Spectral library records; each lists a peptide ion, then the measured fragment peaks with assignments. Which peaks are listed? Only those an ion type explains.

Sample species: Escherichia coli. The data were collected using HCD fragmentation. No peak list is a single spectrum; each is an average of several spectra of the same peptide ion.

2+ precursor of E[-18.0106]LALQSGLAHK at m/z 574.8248
(853.49,6) (y8+),(740.41,18) (y7+),(723.38,26) (y7-NH3+),(722.40,8) (y7-H2O+),(612.35,43) (y6+),(537.30,3) (b5+),
(525.32,12) (y5+),(427.25,6) (y8++),(409.25,9) (b4+),(381.25,11) (a4+),(362.19,8) (y7-NH3++),(361.70,5) (y7-H2O++),
(355.21,10) (y3+),(296.16,13) (b3+),(284.17,20) (y2+),(268.17,7) (a3+),(266.16,9) (y2-H2O+),(258.14,5) (SGL internal),
(225.12,4) (b2+),(216.10,4) (QS internal),(209.10,6) (AH internal),(198.09,3) (QS-H2O internal),(197.13,11) (a2+),(171.11,6) (GL internal),
(147.11,18) (y1+),(143.12,9) (GL-CO internal),(130.09,10) (y1-NH3+),(129.10,21) (y1-H2O+),(110.07,24) (imm H),(101.07,13) (imm Q),
(86.10,100) (imm L/I),(84.08,8) (imm K-NH3),(84.05,5) (a1+)
P(correct): 0.99

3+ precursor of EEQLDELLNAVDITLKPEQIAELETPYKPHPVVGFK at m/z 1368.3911
(1811.94,27) (y16+),(1680.40,22) (y30++),(1623.87,58) (y29++),(1611.87,20) (y14+),(1567.34,78) (y28++),(1510.32,43) (y27++),
(1499.78,26) (y13+ isotope),(1498.80,31) (y13+),(1474.79,51) (y26++),(1425.26,60) (y25++),(1362.70,61) (precursor-NH3+++),(1362.38,18) (precursor-H2O+++),
(1311.72,82) (y23++ isotope),(1311.23,45) (y23++),(1268.71,100) (y11+),(1254.61,24) (b11+),(1237.60,17) (b11-NH3+),(1204.66,50) (y21++ isotope),
(1204.14,32) (y21++),(1156.54,28) (b10+ isotope),(1155.55,43) (b10+),(1140.12,70) (y20++),(1137.53,24) (b10-H2O+),(970.47,39) (b8+),
(880.50,86) (y8+),(857.39,65) (b7+),(839.38,32) (b7-H2O+),(744.30,53) (b6+),(726.29,44) (b6-H2O+),(685.38,32) (y12++),
(646.39,73) (y6+),(615.26,22) (b5+),(597.25,40) (b5-H2O+),(500.23,19) (b4+),(482.23,21) (b4-H2O+),(450.27,26) (y4+),
(387.15,54) (b3+),(369.14,71) (b3-H2O+),(357.17,18) (QLD internal),(351.20,29) (y3+)
P(correct): 0.99

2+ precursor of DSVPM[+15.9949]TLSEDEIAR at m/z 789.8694
(1213.61,44) (y11-CH4SO+),(1116.56,24) (y10-CH4SO+),(1033.52,58) (y9+),(932.47,31) (y8+),(819.38,62) (y7+),(732.35,14) (y6+),
(488.28,27) (y4+),(284.12,19) (b3-H2O+),(203.07,18) (b2+),(175.12,100) (y1+),(158.09,18) (y1-NH3+),(102.05,22) (imm E)
P(correct): 0.99